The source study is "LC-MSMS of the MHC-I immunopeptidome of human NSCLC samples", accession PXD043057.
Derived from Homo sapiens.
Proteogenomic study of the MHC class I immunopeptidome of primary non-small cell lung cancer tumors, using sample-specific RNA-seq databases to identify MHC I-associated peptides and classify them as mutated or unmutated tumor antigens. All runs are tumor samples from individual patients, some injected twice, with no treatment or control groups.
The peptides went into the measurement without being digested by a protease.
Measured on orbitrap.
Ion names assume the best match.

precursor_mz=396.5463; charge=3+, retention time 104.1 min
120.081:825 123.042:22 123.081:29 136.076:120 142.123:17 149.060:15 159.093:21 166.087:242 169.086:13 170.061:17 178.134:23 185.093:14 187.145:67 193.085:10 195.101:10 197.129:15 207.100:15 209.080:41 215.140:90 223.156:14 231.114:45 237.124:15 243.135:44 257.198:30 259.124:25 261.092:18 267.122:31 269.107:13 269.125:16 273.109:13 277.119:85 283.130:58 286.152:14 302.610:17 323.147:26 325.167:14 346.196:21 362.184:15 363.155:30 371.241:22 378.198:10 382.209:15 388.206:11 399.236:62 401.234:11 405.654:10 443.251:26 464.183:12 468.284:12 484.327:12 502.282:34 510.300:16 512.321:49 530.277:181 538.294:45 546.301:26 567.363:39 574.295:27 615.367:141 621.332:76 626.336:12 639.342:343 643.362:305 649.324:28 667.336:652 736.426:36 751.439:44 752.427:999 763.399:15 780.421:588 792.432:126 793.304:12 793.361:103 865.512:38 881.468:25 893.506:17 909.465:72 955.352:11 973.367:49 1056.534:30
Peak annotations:
| m/z | ion |
|---|---|
| 120.081 | imm F |
| 166.087 | y1 |
| 215.140 | a2 |
| 243.135 | b2 |
| 277.119 | y2-H2O |
| 371.241 | a3 |
| 382.209 | b3-NH3 |
| 399.236 | b3 |
| 401.234 | internal-RLM |
| 484.327 | a4 |
| 512.321 | b4 |
| 530.277 | internal-ERLM |
| 538.294 | internal-RLMH |
| 615.367 | a5 |
| 626.336 | b5-NH3 |
| 643.362 | b5 |
| 752.427 | a6 |
| 763.399 | b6-NH3 |
| 780.421 | b6 |
| 865.512 | a7 |
| 893.506 | b7 |
| 1056.534 | y8-H2O |
Hits: {"LERLMHLEF": 0.99}
Elemental formula: C54H86N14O14S | Calculated mass: 1186.6169 Da | Matched intensity: 59% | Cleavages seen: 7 of 8 | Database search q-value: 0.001 | Order not shown by the fragments: L1-E2